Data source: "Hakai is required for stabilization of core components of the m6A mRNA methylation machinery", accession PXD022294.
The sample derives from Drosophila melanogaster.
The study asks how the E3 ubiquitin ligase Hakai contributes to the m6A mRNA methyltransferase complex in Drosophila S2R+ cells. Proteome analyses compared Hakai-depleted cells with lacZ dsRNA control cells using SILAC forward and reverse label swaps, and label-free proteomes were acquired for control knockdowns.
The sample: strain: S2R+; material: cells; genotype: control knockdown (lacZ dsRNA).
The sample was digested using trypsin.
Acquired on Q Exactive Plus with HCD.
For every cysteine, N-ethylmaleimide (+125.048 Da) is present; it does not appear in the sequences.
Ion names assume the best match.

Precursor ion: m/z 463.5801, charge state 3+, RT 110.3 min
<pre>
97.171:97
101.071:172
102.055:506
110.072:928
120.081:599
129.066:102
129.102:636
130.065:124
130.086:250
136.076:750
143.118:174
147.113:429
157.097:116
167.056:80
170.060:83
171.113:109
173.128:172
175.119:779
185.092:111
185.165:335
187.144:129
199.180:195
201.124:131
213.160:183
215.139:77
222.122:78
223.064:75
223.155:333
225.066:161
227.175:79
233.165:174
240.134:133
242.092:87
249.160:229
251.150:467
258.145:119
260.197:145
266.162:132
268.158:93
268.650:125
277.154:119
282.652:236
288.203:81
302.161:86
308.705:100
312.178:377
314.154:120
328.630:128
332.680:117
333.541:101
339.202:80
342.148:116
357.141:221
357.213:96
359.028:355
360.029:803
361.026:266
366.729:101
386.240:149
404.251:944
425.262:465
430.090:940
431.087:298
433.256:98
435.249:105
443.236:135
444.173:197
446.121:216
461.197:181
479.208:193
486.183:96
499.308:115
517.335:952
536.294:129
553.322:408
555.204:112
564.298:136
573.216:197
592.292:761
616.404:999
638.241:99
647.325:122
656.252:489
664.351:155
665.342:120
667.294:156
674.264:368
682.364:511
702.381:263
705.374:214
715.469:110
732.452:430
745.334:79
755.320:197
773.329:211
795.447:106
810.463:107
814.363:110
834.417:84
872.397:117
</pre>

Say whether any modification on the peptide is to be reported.
No, none to report.

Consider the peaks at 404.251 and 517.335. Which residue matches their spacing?
Here the gap is 113.084, a match for leucine or isoleucine (L/I) with its residue mass of 113.084.

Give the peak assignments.
102.055: E immonium, 129.102: y_1-H2O, 130.086: y_1-NH3, 147.113: y_1, 157.097: a_2, 185.092: b_2, 240.134: int. IGS-H2O, 258.145: int. IGS, 260.197: y_2, 308.705: y_6^2, 357.141: int. PSGD, 357.213: int. VIGS, 386.240: y_4-H2O, 404.251: y_4, 444.173: b_5, 486.183: int. PSGDE, 517.335: y_5, 555.204: b_6-H2O, 573.216: b_6, 616.404: y_6, 656.252: b_7-H2O, 674.264: b_7, 715.469: y_7, 745.334: a_8, 755.320: b_8-H2O, 773.329: b_8, 872.397: b_9

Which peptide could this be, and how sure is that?
SPSGDETVVIGSIK
Match probability: 0.99

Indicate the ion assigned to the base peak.
Ion: y_6. m/z: 616.404. Corresponds to the last 6 residues (VIGSIK), charge 1+.

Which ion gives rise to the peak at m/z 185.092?
The annotation at m/z 185.092 is b_2, which stands for the first 2 residues (SP), charge 1+.

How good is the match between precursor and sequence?
Error -0.7 ppm vs. calculated m/z 463.5804.

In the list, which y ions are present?
y1, y2, y4, y5, y6 and y7.